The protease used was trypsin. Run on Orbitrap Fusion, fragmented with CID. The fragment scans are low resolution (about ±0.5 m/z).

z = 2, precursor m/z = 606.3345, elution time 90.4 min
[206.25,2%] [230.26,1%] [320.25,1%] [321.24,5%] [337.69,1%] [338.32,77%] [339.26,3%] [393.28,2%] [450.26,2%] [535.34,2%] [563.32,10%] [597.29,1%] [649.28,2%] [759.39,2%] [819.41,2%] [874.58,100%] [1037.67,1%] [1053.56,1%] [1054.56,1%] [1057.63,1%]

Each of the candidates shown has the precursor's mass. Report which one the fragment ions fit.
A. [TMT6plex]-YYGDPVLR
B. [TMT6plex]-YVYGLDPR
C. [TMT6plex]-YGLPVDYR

[TMT6plex]-YGLPVDYR, listed as C. Matched b and y ion counts: 3 for A, 3 for B and 9 for C.

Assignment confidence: almost certain
Interpreted peaks: {"321.24": "y2-NH3", "338.32": "y2", "450.26": "b2", "563.32": "b3", "759.39": "b5", "819.41": "y7", "874.58": "b6"}